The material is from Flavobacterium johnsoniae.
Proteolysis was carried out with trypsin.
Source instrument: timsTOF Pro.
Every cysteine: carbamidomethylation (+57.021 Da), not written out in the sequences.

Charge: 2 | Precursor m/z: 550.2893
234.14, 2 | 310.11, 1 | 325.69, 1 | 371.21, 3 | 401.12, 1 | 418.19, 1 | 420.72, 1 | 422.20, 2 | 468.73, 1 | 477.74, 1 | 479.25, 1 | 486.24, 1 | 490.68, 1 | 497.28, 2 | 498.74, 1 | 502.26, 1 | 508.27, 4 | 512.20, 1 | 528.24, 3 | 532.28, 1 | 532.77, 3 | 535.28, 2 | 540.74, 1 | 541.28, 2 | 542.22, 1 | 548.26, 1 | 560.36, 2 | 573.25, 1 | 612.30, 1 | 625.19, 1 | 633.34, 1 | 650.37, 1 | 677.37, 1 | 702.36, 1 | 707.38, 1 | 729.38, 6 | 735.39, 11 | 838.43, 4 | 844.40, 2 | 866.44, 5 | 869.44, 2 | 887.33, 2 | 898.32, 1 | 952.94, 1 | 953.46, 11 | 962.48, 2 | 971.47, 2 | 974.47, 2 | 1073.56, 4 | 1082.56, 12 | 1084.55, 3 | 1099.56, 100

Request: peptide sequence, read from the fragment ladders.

From precursor m/z 550.2893 and charge 2+, the neutral mass comes to 1098.564 Da.

Here is the y series, read from the C-terminus and starting from water plus a proton (19.018):
y2 234.14: +215.12 = maybe K + S; order not shown
y4 422.20: +188.06 = maybe G + M, or S + T; order not shown
y5 535.28: +113.08 = L/I
y7 729.38: +194.10 = maybe G + H, or P + P; order not shown
y8 844.40: +115.02 = D
MH+ minus the last y ion: 255.17 = maybe R + V; order not shown

The b series is read from the N-terminus and starts from a proton (1.007):
b(n) 371.21: +370.20 = unidentified residues
b(n) 508.27: +137.06 = H
b(n) 735.39: +227.12 = maybe A + R, or L/I + N, or Q + V; order not shown
b(n) 866.44: +131.05 = M
b(n) 953.46: +87.02 = S
Taking water and the last b ion from MH+ leaves 128.10 = K

The complement of y 535.28 lies 57.03 from b 508.27: G
The complement of y 422.20 lies 57.01 from b 735.39: G

Reading, N- to C-terminus: <gap 255.17>DHGLGMSK (unresolved stretches are given as masses). Read L as L or I.

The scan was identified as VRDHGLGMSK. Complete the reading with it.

VR accounts for the 255.17 gap (calc. 255.170).
Its calculated mass is 1098.560 Da, and the precursor gives 1098.564.

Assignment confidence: near certain
Fragment annotation: 234.14: y2; 422.20: y4; 535.28: y5; 729.38: y7; 844.40: y8; 371.21: b3; 508.27: b4; 735.39: b7; 866.44: b8; 953.46: b9; 548.26: b5-NH3; 468.73: b9-NH3++; 541.28: prec-H2O++; 310.11: internal-DHG